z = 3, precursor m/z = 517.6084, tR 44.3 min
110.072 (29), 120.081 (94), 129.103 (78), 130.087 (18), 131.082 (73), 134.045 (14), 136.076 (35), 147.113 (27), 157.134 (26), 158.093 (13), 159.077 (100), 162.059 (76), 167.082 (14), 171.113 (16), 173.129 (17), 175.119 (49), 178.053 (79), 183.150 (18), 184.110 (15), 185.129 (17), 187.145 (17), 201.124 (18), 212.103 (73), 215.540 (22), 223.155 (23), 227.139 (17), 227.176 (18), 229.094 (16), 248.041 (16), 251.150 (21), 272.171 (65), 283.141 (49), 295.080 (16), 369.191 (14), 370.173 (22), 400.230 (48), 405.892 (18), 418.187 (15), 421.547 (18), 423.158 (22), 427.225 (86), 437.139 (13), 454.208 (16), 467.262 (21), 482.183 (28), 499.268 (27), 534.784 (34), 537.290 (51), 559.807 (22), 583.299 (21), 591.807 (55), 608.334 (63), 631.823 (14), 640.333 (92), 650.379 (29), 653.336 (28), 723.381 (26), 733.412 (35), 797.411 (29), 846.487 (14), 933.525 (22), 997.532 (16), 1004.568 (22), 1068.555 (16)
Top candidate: SALPNASIM(ox)LHQPR, 99%
Modifications: oxidation on M9
Molecular formula: C66H111N21O20S
Share of listed intensity explained: 49%
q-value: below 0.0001
Order not fixed by the main ion series: S1-A2, S7-I8
Assigned peaks: 110.072 H immonium, 131.082 a2, 158.093 y1-NH3, 159.077 b2, 175.119 y1, 272.171 y2, 283.141 internal PNA, 370.173 internal PNAS, 400.230 y3, 427.225 y11^3, 499.268 y8^2, 534.784 y9^2, 537.290 y4, 559.807 y10-CH4SO^2, 583.299 y10-NH3^2, 591.807 y10^2, 631.823 b12-NH3^2, 640.333 b12^2, 650.379 y5, 723.381 y13-H2O^2, 733.412 y6-CH4SO, 797.411 y6, 933.525 y8-CH4SO, 997.532 y8, 1004.568 y9-CH4SO, 1068.555 y9

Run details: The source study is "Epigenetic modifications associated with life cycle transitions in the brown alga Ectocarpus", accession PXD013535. Source organism: Ectocarpus siliculosus. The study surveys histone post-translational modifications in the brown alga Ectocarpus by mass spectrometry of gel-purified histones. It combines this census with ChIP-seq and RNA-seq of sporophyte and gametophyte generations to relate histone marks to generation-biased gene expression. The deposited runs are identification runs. Experimental condition: strain: Ec32; material: histones from isolated nuclei; extract: acid-extracted histones, SDS-PAGE gel band, protease digest. Digestion of the proteins employed trypsin. Setup: Q Exactive HF-X, HCD.